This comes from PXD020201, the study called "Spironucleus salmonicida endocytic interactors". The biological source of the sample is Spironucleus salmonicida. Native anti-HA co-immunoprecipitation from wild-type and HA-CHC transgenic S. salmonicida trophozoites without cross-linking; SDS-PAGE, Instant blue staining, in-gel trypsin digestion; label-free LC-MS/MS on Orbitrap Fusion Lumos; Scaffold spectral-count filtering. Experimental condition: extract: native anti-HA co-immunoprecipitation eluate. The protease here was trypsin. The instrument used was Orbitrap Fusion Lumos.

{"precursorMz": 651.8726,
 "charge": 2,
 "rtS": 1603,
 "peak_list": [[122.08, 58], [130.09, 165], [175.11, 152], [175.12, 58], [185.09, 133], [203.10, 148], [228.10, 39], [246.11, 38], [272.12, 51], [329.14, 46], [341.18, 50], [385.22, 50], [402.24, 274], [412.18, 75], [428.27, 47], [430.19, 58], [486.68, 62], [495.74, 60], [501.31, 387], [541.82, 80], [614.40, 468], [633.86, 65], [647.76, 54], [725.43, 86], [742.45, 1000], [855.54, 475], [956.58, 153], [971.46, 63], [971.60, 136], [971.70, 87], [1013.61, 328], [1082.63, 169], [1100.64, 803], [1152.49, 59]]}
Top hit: TTSGTIQLVNLR, probability 0.99
Precursor error: +0.3 ppm; Bond coverage: 9 of 11; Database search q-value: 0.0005; Order taken from the database: N10-L11
Peaks accounted for: 742.45 y(6), 1100.64 y(10), 855.54 y(7), 614.40 y(5), 501.31 y(4), 1013.61 y(9), 402.24 y(3), 1082.63 y(10)-H2O, 956.58 y(8), 175.11 a(2), 203.10 b(2), 185.09 b(2)-H2O, 725.43 y(6)-NH3, 541.82 y(10)-H2O^2, 430.19 b(5)-H2O, 175.12 y(1), 272.12 b(3)-H2O, 385.22 y(3)-NH3, 428.27 y(7)^2, 329.14 b(4)-H2O, 228.10 internal TSG-H2O, 246.11 internal TSG